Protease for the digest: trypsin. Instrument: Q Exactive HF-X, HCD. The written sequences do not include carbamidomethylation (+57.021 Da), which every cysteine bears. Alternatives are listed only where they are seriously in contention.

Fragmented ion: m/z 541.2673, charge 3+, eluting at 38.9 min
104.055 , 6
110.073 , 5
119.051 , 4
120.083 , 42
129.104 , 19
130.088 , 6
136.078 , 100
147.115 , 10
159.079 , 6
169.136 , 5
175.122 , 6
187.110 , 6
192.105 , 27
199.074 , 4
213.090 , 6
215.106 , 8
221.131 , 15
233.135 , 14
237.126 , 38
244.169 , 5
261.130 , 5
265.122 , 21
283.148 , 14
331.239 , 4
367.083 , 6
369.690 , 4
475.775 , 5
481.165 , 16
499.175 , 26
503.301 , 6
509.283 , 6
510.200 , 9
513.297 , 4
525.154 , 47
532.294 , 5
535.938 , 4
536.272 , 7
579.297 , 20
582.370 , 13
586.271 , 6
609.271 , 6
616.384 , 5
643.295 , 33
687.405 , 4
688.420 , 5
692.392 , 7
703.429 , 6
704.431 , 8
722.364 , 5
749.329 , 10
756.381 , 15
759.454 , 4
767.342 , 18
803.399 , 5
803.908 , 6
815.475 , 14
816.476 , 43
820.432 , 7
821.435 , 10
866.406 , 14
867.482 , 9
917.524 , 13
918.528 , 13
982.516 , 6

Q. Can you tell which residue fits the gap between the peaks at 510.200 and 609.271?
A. The match is valine (V): gap 99.071, residue mass 99.068.

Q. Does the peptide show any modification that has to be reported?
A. Yes, as follows: oxidation on M12.

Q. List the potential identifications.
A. DHQEVTGVIGTM[Oxidation]YR (99%)

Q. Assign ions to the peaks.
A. immonium M (104.055) | immonium H (110.073) | immonium Y (136.078) | y1 (175.122) | y6-H2O++ (369.690) | b4 (510.200) | y5-CH4SO (579.297) | y4 (586.271) | b5 (609.271) | y5 (643.295) | b7-H2O (749.329) | y6 (756.381) | b7 (767.342) | b8 (866.406)

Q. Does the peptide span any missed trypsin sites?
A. There are none.

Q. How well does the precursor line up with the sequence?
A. The theoretical value, m/z 541.2595, yields a relative error of +14.5 ppm.